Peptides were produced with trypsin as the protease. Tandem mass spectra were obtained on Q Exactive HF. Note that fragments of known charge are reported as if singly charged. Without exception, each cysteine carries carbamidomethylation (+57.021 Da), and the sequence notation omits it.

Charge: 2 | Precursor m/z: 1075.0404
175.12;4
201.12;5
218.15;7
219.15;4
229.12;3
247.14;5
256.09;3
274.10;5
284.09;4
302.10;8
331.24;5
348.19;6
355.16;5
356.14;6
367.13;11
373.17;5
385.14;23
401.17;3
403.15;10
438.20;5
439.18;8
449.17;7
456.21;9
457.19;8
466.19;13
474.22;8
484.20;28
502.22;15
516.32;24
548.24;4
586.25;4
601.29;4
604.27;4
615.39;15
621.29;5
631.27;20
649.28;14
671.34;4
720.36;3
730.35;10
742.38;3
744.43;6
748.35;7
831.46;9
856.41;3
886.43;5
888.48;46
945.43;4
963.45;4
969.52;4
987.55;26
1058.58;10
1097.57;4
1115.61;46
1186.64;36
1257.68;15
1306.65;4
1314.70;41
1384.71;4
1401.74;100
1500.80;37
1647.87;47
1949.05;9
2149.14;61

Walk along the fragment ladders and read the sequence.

The precursor ion (m/z 1075.0404, charge 2+) has a neutral mass of 2148.066 Da.

Stepping through the y ions from the C-terminus, beginning from water plus a proton (19.018):
y2 218.15: +199.13 = a gap, perhaps A + K
y3 331.24: +113.09 = L/I
y5 516.32: +185.08 = a gap, perhaps A + N, or G + Q
y6 615.39: +99.07 = V
y7 744.43: +129.04 = E
y8 831.46: +87.03 = S
y9 888.48: +57.02 = G
y10 987.55: +99.07 = V
y11 1058.58: +71.03 = A
y12 1115.61: +57.03 = G
y13 1186.64: +71.03 = A
y14 1257.68: +71.04 = A
y15 1314.70: +57.02 = G
y16 1401.74: +87.04 = S
y17 1500.80: +99.06 = V
y18 1647.87: +147.07 = F
From the last y ion to the whole peptide (MH+): 501.20 = residues left unassigned

From a start of one proton (1.007), the b ions read from the N-terminal end:
b 302.10: +301.09 = a gap, perhaps D + W
b 403.15: +101.05 = T
b 502.22: +99.07 = V
b 649.28: +147.06 = F
b 748.35: +99.07 = V
b 963.45: +215.10 = a gap, perhaps N + T, or Q + S

What the steps support is (301.09 Da)TVFVSGAAGAVGSEV(185.08 Da)L(199.13 Da); they leave the rest open. L stands for leucine or isoleucine, which have the same mass.

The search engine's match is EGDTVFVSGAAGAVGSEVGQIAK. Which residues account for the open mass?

Gap 301.09 -> EGD (301.091)
Gap 185.08 -> GQ (185.080)
Gap 199.13 -> AK (199.132)
Its calculated mass is 2148.070 Da, and the precursor gives 2148.066.

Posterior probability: 99%
Matched peaks:
y(16)+	1401.74
y(18)+	1647.87
y(9)+	888.48
y(12)+	1115.61
y(15)+	1314.70
y(17)+	1500.80
y(13)+	1186.64
b(5)-H2O+	484.20
y(10)+	987.55
y(5)+	516.32
b(4)-H2O+	385.14
b(6)-H2O+	631.27
y(6)+	615.39
b(5)+	502.22
y(14)+	1257.68
b(6)+	649.28
y(11)+	1058.58
b(4)+	403.15
b(7)-H2O+	730.35
y(8)+	831.46
b(3)+	302.10
a(5)+	474.22
y(2)+	218.15
b(7)+	748.35
y(7)+	744.43
TVF internal	348.19
VF internal	247.14
GDTV internal	373.17
y(2)-NH3+	201.12
a(3)+	274.10
y(3)+	331.24
a(6)+	621.29
y(16)-NH3+	1384.71
b(10)-H2O+	945.43
VF-CO internal	219.15
b(10)+	963.45
b(3)-H2O+	284.09
EV internal	229.12
a(7)+	720.36